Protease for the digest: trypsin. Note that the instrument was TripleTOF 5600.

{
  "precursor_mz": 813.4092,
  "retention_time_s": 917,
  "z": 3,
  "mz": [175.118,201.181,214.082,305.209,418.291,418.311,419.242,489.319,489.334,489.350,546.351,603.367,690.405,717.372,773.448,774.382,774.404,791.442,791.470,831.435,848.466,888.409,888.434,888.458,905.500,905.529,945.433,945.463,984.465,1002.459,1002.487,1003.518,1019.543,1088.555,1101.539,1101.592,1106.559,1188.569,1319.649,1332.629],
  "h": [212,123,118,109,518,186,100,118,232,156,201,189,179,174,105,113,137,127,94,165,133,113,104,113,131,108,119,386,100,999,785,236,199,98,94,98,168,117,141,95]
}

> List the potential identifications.
1. [iTRAQ8plex]-LAGGSTGGNSSGSVGGGGGPSNMLR 99%

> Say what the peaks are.
175.118 -> y1; 419.242 -> y3; 717.372 -> y6; 774.382 -> y7; 888.434 -> y9; 945.463 -> y10; 1002.487 -> y11; 1101.539 -> y12; 1188.569 -> y13; 1332.629 -> y15; 418.291 -> b1; 489.334 -> b2; 546.351 -> b3; 603.367 -> b4; 690.405 -> b5; 791.470 -> b6; 848.466 -> b7; 905.500 -> b8; 1019.543 -> b9; 1106.559 -> b10; 984.465 -> y11-18; 1002.459 -> y24-17(2+); 773.448 -> b6-18; 1088.555 -> b10-18; 1319.649 -> b13-18; 305.209 -> intact tag

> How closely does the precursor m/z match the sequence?
Calculated m/z: 813.4047; error: +5.5 ppm.

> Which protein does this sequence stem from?
MLO-like protein (MLO, A0A444Y7V0), residues 565 to 589.

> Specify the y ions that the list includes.
y1, y3, y6, y7, y9, y10, y11, y12, y13 and y15.

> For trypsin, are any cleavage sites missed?
Zero missed sites.